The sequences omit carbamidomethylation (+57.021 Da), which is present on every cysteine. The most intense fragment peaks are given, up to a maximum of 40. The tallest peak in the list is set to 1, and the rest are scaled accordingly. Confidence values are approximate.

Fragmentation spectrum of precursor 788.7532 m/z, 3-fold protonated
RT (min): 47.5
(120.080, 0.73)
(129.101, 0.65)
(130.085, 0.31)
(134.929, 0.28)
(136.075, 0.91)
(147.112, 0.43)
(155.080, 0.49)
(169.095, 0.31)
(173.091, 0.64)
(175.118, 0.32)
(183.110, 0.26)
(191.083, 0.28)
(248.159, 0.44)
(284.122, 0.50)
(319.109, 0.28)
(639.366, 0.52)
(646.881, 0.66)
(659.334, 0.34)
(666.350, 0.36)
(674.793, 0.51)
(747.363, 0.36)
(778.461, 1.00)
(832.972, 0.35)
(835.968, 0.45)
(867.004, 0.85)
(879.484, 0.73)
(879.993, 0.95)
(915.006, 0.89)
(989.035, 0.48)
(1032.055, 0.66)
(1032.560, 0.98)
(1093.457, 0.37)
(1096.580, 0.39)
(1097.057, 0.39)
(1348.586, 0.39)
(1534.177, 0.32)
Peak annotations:
120.080 → imm. F
129.101 → y1-H2O
130.085 → y1-NH3
136.075 → imm. Y
147.112 → y1
155.080 → b2-H2O
173.091 → b2
248.159 → y2
284.122 → b3-H2O
778.461 → y14^2
835.968 → y15^2
879.484 → y16^2
879.993 → y16^2 M+1
915.006 → y17^2
1032.055 → y19^2
1032.560 → y19^2 M+1
1096.580 → y20^2
Matches:
1. ATESFASDPILYRPVAVALDTK (90%)
Mods: none | Explained intensity: 59% | Backbone bonds with an ion: 8 of 21 | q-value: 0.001 | Organism: Homo sapiens | Precursor neutral mass: 2363.238 Da

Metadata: Protein cleavage by trypsin. Which instrument and fragmentation? Orbitrap Exploris 480 and HCD.